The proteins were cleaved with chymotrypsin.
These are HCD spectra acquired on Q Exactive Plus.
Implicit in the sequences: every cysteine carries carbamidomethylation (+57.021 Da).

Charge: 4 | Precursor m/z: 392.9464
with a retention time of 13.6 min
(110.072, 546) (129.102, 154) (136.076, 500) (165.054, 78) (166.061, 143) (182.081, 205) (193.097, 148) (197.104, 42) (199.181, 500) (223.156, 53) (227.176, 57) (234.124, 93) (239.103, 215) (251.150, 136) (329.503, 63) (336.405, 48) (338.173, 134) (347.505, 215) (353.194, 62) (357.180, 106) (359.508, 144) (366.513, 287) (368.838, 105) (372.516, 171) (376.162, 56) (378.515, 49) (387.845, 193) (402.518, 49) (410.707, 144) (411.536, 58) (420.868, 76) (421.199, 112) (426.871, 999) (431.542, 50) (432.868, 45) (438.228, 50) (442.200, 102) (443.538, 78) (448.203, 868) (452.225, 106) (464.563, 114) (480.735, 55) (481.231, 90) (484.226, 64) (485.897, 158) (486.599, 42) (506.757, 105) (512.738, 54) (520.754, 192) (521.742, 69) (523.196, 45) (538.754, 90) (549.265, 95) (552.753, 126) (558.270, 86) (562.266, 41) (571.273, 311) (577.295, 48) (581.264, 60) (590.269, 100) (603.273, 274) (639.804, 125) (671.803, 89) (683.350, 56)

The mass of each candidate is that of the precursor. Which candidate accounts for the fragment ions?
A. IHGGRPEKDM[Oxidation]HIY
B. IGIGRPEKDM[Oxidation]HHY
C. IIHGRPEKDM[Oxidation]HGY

Select C (IIHGRPEKDM[Oxidation]HGY). Matches among the b and y ions: 4 for A, 2 for B and 10 for C.

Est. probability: 0.99
Assigned peaks: imm H = 110.07, imm Y = 136.08, y1 = 182.08, a2 = 199.18, b2 = 227.18, y2 = 239.10, y11^4 = 336.41, y3 = 376.16, y10^3 = 402.52, y11^3 = 448.20, y12^3 = 485.90, y4 = 523.20, y10-CH4SO^2 = 571.27, y10^2 = 603.27, y11-CH4SO^2 = 639.80, y11^2 = 671.80